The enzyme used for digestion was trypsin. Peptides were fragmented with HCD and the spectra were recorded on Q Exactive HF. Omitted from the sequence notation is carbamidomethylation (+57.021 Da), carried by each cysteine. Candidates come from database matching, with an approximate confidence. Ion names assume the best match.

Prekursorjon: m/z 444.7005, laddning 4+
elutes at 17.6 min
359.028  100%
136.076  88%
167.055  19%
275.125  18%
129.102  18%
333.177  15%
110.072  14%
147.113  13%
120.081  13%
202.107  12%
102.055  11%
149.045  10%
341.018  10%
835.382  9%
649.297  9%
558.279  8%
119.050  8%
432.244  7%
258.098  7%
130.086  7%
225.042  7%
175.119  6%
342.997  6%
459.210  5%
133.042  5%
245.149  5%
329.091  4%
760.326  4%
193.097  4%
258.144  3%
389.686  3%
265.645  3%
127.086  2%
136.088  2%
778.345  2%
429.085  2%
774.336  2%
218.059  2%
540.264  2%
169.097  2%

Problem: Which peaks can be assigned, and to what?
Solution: 147.113: y1, 333.177: y3, 432.244: y4, 649.297: y6, 778.345: y7, 275.125: b2, 459.210: b4, 558.279: b5, 389.686: b7++, 835.382: b8, 129.102: y1-H2O, 130.086: y1-NH3, 258.144: y2-H2O, 760.326: y7-H2O, 540.264: b5-H2O, 218.059: int(GC), 102.055: imm(E), 110.072: imm(H), 133.042: imm(C(cam)), 136.076: imm(Y)

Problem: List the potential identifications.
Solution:
* HHPSVYGGYEGCVGEK	0.99

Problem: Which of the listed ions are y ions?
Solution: y1, y3, y4, y6 and y7.

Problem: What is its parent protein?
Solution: Uncharacterized protein (PHATRDRAFT_55010, B7G9R3), residues 262 to 277.